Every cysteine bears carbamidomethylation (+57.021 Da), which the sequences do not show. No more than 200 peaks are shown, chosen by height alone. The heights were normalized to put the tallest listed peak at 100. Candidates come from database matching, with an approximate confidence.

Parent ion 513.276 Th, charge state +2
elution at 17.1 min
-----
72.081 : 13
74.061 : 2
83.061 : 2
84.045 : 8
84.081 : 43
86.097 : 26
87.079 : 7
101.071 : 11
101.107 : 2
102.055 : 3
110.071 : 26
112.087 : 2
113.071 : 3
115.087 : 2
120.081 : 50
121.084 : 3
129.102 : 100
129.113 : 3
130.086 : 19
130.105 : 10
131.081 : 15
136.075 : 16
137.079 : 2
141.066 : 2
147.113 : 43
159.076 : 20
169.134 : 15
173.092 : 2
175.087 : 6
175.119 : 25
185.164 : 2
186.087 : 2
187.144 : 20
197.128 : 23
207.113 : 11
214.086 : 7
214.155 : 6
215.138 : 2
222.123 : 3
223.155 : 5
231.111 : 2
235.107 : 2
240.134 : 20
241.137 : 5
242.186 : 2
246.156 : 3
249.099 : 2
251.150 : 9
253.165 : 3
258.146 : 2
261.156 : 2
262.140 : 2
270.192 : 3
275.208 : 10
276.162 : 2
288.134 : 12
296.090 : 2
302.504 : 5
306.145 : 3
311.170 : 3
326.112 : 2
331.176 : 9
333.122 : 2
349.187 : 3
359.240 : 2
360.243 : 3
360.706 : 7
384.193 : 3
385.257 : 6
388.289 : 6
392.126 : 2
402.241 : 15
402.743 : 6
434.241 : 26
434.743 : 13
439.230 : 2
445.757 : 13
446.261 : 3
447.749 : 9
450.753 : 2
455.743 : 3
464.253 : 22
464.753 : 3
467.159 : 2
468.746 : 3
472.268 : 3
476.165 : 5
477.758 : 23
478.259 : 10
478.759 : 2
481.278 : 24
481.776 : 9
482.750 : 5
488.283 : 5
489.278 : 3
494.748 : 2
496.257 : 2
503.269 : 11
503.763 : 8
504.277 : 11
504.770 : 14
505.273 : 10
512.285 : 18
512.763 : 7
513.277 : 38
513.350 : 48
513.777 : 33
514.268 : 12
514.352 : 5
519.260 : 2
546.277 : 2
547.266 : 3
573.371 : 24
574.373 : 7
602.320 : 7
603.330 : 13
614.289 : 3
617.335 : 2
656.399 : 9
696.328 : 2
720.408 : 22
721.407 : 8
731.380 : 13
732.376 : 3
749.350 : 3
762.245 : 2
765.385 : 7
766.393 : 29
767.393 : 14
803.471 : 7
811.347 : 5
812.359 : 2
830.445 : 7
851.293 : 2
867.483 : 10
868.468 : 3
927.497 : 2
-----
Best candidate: ASFM[Oxidation]GQLKK
Posterior probability: 0.99
Chemical formula: C45H76N12O13S
Calculated monoisotopic mass: 1024.5376 Da
Protein match: 60S ribosomal protein L3 (A0A7M7HF12)
Protein positions: 373-381
Measured neutral mass: 1024.537 Da
Order not fixed by the main ion series: G5-Q6
Interpreted peaks: [(129.102, "y1-H2O"), (120.081, "Imm-F"), (84.081, "Imm-K-NH3"), (147.113, "y1"), (513.277, "precursor^2+"), (513.777, "precursor^2+ iso1"), (434.241, "y7^2+"), (86.097, "Imm-L/I"), (573.371, "y5"), (481.278, "precursor-CH4SO^2+"), (477.758, "y8^2+"), (720.408, "y6"), (159.076, "b2"), (130.086, "y1-NH3"), (402.241, "y7-CH4SO^2+"), (131.081, "a2"), (434.743, "y7^2+ iso1"), (445.757, "y8-CH4SO^2+"), (288.134, "b3-H2O"), (101.071, "Imm-Q"), (275.208, "y2"), (478.259, "y8^2+ iso1"), (130.105, "y1-H2O iso1"), (867.483, "y7"), (481.776, "precursor-CH4SO^2+ iso1"), (721.407, "y6 iso1"), (84.045, "Imm-Q-NH3"), (574.373, "y5 iso1"), (360.706, "y6^2+"), (388.289, "y3"), (402.743, "y7-CH4SO^2+ iso1"), (306.145, "b3"), (446.261, "y8-CH4SO^2+ iso1"), (121.084, "Imm-F iso1"), (478.759, "y8^2+ iso2"), (101.107, "Imm-K"), (141.066, "b2-H2O"), (333.122, "int(M[Oxidation]GQ)")]

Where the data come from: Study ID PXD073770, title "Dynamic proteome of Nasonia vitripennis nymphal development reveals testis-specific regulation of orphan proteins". Organism(s): Nasonia vitripennis. Proteolysis was carried out with trypsin. Instrument: Q Exactive HF.